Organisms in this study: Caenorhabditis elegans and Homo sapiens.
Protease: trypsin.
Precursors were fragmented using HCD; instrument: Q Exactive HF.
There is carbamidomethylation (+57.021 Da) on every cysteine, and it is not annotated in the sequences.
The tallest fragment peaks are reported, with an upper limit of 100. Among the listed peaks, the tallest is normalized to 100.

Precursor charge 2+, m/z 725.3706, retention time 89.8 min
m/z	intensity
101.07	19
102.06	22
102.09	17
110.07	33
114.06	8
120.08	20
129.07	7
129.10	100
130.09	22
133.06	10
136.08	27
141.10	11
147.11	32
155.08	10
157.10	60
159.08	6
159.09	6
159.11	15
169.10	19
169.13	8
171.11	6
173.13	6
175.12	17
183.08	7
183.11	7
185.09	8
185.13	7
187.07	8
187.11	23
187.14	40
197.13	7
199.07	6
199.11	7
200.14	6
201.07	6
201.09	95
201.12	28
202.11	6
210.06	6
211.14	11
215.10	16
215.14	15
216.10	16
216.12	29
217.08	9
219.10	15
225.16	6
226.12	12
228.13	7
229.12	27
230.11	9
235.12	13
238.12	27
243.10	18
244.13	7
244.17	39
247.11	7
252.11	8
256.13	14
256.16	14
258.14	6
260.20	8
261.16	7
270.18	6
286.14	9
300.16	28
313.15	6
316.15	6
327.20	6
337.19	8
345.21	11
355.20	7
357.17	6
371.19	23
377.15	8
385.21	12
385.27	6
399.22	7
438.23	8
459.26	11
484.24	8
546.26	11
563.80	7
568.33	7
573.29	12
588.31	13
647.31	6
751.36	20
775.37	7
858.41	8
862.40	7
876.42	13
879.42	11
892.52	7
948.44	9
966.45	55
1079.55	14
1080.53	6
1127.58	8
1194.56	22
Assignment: GVVDISQYENTPK
ID confidence: 0.90
Modified residues: none; Molecular formula: C63H100N16O23; Calculated monoisotopic mass: 1448.7147 Da; Error: +8.2 ppm; Share of listed intensity explained: 36%; Protein: Phosphate transporter (pitr-3, Q17455); Protein positions: 94-106; Taxon: Caenorhabditis elegans; Stretches of unproven order: G1-V2
Peak assignments: 101.07 (imm. Q) | 102.06 (imm. E) | 129.10 (a(2)) | 130.09 (y(1)-NH3) | 136.08 (imm. Y) | 147.11 (y(1)) | 157.10 (b(2)) | 244.17 (y(2)) | 256.16 (b(3)) | 313.15 (internal NTP) | 316.15 (internal DIS) | 327.20 (y(3)-H2O) | 345.21 (y(3)) | 371.19 (b(4)) | 459.26 (y(4)) | 588.31 (y(5)) | 751.36 (y(6)) | 862.40 (y(7)-NH3) | 879.42 (y(7)) | 948.44 (y(8)-H2O) | 966.45 (y(8)) | 1079.55 (y(9)) | 1194.56 (y(10))